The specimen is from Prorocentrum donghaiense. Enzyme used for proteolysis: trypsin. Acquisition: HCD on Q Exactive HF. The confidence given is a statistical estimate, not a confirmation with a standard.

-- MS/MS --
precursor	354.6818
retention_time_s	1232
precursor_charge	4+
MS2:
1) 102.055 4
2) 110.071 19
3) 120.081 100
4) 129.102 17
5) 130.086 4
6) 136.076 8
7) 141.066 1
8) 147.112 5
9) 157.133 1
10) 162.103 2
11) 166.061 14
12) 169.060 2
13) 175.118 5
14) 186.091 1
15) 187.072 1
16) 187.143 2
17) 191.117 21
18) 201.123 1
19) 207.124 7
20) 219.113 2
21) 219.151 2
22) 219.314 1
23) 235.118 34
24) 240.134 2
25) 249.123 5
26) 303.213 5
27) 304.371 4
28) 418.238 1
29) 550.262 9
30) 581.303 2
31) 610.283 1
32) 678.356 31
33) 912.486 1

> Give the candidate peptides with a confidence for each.
#1 AFEGVPHPYDRK - secure, 99%

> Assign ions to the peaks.
102.06 -> Imm-E | 110.07 -> Imm-H | 120.08 -> Imm-F | 129.10 -> y1-H2O | 130.09 -> y1-NH3 | 136.08 -> Imm-Y | 147.11 -> y1 | 169.06 -> internal EG-H2O | 187.07 -> internal EG | 191.12 -> a2 | 207.12 -> internal PH-CO | 219.11 -> b2 | 235.12 -> internal PH | 303.21 -> y2 | 418.24 -> y3 | 581.30 -> y4 | 678.36 -> y5

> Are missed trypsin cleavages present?
Cleavage did not occur after R11; the total is 1.

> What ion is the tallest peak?
m/z 120.081 is identified as Imm-F, representing the immonium ion of phenylalanine.

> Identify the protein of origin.
60S ribosomal protein L13a (PCOR1329_LOCUS33038, A0ABN9SVQ1, Prorocentrum cordatum), residues 125 to 136 (shared; other genes: 2).